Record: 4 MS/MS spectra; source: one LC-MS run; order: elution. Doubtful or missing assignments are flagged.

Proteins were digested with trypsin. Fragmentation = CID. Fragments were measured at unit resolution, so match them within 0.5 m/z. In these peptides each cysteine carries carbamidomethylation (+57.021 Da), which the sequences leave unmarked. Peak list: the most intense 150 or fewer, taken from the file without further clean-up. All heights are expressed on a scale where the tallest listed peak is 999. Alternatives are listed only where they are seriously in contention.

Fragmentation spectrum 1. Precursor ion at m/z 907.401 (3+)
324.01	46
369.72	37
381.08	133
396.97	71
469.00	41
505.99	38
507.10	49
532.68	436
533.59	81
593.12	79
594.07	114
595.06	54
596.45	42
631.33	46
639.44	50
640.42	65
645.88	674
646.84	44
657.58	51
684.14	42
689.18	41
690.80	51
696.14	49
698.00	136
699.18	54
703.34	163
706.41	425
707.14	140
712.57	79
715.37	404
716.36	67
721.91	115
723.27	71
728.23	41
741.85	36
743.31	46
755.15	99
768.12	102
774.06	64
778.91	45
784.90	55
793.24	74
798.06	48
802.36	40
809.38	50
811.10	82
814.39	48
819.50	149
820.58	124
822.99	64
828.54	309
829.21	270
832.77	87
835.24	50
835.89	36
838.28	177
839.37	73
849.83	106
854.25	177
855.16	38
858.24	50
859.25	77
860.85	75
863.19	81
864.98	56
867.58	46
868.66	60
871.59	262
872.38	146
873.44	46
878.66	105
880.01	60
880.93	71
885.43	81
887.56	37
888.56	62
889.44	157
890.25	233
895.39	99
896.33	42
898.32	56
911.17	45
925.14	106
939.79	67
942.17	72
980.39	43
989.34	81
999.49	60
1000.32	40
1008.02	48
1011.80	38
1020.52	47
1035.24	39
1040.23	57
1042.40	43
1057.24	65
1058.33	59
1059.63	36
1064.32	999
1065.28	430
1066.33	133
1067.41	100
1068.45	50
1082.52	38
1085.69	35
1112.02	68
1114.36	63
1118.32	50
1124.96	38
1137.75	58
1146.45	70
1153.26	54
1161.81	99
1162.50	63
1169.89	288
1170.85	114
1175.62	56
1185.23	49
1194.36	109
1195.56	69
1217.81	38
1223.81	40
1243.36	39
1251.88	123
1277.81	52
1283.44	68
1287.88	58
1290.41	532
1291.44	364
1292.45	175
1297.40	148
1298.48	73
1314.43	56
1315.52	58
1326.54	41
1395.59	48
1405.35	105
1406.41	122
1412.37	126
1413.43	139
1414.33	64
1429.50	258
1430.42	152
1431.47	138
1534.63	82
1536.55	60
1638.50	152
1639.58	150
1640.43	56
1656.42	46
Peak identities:
1064.32 → y9
645.88 → y11^2+
1290.41 → y11
532.68 → y9^2+
1065.28 → y9 isotope
706.41 → b11-18^2+
715.37 → b11^2+
1291.44 → y11 isotope
828.54 → b13^2+
1169.89 → b19^2+
1429.50 → b11
838.28 → y7
854.25 → b7-17
703.34 → y12^2+
1430.42 → b11 isotope
819.50 → b13-18^2+
1297.40 → b10-17
381.08 → y3
1251.88 → b20^2+
594.07 → y5 or b5-18
925.14 → y15^2+
1405.35 → y12
768.12 → y13^2+
1534.63 → y13
989.34 → y16^2+
839.37 → y7 isotope
1298.48 → b10-17 isotope
723.27 → y6
1057.24 → b8
1315.52 → b10 isotope
1314.43 → b10
743.31 → b6
855.16 → b7-17 isotope
Peptide matches: {"QREPTMQWQEDPEPEDENVYAK selected as M+1": "45%", "QREPTMQ[Deamidated]WQEDPEPEDENVYAK": "20%", "QREPTMQWQ[Deamidated]EDPEPEDENVYAK": "10%", "Q[Deamidated]REPTMQWQEDPEPEDENVYAK": "5%"}

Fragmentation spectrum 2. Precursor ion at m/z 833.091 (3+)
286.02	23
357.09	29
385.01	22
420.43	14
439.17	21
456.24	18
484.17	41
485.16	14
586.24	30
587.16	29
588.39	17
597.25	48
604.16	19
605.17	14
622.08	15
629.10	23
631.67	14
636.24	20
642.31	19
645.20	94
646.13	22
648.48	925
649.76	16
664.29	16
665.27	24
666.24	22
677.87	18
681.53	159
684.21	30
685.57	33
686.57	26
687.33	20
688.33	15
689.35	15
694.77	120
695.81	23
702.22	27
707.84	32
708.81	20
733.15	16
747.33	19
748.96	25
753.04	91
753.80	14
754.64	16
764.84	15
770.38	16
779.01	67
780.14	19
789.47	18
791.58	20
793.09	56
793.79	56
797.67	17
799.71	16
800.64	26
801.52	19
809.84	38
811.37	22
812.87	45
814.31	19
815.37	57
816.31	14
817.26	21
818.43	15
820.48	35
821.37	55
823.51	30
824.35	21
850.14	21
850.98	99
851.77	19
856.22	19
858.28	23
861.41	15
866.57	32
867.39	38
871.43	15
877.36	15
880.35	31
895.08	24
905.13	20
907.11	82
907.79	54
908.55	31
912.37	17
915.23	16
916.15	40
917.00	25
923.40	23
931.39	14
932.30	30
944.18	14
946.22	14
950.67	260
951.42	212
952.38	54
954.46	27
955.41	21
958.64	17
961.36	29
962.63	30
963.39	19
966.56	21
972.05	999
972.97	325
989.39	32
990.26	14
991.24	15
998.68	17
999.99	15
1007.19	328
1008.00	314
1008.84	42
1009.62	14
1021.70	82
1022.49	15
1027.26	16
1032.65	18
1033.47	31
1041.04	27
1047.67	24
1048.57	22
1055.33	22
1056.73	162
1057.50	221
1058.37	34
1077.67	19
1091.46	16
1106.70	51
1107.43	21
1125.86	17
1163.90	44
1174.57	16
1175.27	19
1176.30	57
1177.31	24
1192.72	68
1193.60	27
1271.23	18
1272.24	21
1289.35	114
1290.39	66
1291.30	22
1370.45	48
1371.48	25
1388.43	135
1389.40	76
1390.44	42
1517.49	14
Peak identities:
1007.19 → y19^2+
950.67 → y18^2+
1057.50 → y20^2+
850.98 → y16^2+
907.11 → y17^2+
1192.72 → y23^2+
1106.70 → y21^2+
597.25 → b6
484.17 → b5
954.46 → b19^2+
286.02 → b3
485.16 → b5 isotope
Peptide matches: {"IGDVVLSIDGISAQGMTHLEAQN[Deamidated]K": "40%", "IGDVVLSIDGISAQ[Deamidated]GMTHLEAQNK": "25%", "IGDVVLSIDGISAQGMTHLEAQ[Deamidated]NK": "25%"}
Positional isomers that this scan does not fully resolve.

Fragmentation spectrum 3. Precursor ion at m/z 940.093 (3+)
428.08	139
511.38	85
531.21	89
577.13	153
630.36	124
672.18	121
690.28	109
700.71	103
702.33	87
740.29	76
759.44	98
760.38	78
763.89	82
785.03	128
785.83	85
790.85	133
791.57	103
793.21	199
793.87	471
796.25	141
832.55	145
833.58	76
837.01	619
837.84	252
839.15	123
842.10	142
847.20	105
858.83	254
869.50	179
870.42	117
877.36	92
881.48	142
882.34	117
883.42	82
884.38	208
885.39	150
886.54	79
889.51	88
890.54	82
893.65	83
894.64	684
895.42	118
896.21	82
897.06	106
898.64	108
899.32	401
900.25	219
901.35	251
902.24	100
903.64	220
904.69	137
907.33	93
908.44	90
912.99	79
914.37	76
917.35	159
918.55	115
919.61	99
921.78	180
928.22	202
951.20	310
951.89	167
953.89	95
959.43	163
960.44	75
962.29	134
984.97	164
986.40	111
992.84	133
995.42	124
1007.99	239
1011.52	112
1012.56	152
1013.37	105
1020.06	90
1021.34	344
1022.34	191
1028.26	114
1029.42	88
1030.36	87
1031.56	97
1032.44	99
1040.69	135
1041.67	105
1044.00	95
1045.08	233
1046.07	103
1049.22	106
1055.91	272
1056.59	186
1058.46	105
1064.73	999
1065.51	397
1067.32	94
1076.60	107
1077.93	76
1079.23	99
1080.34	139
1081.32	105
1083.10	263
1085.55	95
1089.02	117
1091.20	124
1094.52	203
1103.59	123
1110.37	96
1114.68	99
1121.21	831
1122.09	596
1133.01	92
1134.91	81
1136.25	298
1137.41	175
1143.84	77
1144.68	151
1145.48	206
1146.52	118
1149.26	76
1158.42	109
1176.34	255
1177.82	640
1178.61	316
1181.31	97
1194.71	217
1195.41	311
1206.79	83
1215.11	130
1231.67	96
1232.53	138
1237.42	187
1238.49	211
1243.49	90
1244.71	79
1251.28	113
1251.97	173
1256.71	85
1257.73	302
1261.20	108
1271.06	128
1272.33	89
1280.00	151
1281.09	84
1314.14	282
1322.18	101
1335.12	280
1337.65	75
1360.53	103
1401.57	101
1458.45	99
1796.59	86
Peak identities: none made
Peptide matches: no reliable match

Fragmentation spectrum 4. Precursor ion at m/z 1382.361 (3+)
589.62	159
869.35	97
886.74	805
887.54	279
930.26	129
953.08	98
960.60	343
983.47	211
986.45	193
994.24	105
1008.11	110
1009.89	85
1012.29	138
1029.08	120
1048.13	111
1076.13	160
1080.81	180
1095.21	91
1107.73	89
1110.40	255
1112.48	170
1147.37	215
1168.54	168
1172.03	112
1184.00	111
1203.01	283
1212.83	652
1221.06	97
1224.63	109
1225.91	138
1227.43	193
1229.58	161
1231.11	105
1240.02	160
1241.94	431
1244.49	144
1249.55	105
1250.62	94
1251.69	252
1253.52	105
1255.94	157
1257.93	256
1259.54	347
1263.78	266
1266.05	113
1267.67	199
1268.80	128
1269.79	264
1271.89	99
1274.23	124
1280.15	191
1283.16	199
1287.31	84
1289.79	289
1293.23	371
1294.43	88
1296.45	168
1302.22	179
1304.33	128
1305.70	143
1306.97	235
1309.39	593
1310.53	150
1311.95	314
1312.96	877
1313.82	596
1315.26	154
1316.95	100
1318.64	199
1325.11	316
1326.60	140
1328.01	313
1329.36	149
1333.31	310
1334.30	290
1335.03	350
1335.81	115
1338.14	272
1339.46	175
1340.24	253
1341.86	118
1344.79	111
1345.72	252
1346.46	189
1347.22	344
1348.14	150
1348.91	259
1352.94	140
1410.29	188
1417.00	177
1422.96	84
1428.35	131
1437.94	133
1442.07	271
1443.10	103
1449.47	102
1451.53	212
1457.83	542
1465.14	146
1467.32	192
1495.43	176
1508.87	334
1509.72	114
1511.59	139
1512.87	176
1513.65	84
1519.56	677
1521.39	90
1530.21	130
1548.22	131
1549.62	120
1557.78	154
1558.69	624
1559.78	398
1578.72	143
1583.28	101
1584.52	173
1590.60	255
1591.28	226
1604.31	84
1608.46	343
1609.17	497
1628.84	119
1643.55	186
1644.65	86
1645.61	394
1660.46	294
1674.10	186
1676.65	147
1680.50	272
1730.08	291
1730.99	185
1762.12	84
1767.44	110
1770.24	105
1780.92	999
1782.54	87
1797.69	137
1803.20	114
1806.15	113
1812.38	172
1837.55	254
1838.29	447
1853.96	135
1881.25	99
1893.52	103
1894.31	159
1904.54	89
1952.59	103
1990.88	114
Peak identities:
1780.92 → y32^2+
1519.56 → y13 or b13
1212.83 → y21^2+
1558.69 → y28^2+
1241.94 → y22^2+
960.60 → y16^2+
1608.46 → y29^2+
1311.95 → y35^3+
1837.55 → y33^2+
1806.15 → b33^2+
Peptide matches: {"NPFLITDEVVDYISGGGFSN[Deamidated]VFPRPPYQEEAVAQFLK": "30%", "NPFLITDEVVDYISGGGFSNVFPRPPYQEEAVAQ[Deamidated]FLK": "15%", "NPFLITDEVVDYISGGGFSNVFPRPPYQ[Deamidated]EEAVAQFLK": "15%"}
Positional isomers that this scan does not fully resolve.